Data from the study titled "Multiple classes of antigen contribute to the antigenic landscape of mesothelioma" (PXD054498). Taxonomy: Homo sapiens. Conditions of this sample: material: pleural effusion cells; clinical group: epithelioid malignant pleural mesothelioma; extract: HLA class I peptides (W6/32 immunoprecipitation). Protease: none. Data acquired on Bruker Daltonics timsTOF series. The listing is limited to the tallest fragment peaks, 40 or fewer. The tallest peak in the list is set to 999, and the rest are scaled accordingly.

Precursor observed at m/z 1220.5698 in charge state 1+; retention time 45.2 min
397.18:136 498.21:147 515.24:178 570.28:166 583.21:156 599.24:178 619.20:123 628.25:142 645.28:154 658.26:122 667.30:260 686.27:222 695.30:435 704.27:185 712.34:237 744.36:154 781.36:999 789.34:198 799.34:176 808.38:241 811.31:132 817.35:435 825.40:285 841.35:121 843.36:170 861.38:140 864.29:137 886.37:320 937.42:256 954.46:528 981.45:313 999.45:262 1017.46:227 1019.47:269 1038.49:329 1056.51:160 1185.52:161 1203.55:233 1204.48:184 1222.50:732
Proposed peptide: YYITGNLETF
Probability: 0.90
Modified residues: none | Mass error: -11.1 ppm | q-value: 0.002 | Protein match: Protein sel-1 homolog 3 (SEL1L3, Q68CR1) | Location: 844-853 | Species: Homo sapiens | Stretches of unproven order: Y1-I3, T4-N6, T9-F10
Annotated peaks: {"781.36": "y7", "712.34": "b6", "825.40": "b7", "954.46": "b8", "695.30": "b6-NH3", "808.38": "b7-NH3", "937.42": "b8-NH3", "1038.49": "b9-NH3", "1203.55": "parent-NH3"}